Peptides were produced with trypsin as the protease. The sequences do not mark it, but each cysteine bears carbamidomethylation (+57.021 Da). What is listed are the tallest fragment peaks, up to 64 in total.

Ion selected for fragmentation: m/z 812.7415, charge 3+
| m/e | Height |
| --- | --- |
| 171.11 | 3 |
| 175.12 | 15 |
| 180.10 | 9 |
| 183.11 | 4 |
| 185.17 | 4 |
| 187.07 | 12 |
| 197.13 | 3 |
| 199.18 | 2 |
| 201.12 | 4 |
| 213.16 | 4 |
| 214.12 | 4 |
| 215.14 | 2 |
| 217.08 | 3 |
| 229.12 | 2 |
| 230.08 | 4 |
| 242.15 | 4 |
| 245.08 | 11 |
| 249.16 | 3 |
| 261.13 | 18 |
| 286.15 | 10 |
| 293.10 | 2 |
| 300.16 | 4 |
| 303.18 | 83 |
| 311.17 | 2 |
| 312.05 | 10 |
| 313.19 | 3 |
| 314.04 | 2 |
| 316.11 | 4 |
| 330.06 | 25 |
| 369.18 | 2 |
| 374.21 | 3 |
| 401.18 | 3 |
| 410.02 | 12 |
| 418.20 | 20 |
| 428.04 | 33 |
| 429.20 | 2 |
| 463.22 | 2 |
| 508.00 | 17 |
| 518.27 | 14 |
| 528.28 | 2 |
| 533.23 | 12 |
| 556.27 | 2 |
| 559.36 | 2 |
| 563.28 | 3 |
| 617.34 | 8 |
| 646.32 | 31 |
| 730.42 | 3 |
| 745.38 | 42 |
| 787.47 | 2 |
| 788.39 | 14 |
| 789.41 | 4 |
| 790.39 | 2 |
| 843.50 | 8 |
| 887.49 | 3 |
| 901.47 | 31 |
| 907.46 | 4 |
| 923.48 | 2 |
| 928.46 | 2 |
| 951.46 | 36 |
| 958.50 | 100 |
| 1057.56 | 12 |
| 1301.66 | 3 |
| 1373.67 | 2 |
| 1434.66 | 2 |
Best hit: LM[+15.9949]LQSAQYIADEVGGVVLDDQR (99%)
Mods: oxidation on M2
Monoisotopic mass: 2435.2002 Da
Precursor mass error: +1.0 ppm
Share of listed intensity explained: 71%
Bond coverage: 13 of 21
Precursor neutral mass: 2435.203 Da
Residues the ladder does not order: L1-M2, Q4-Q7, I9-E12, G15-V16
Ions assigned:
y1	175.12
int. VL-CO	185.17
int. AD	187.07
b2-CH4SO	197.13
int. EV-CO	201.12
int. VL	213.16
int. VGG	214.12
int. DE-CO	217.08
int. EV	229.12
int. LQ	242.15
int. DE	245.08
b2	261.13
y2-NH3	286.15
int. IAD	300.16
y2	303.18
int. VGGV	313.19
int. ADE	316.11
b3	374.21
y3-NH3	401.18
y3	418.20
int. IADE	429.20
int. YIAD	463.22
y4	533.23
y5	646.32
y6	745.38
b7	788.39
y8	901.47
b8	951.46
y9	958.50
y10	1057.56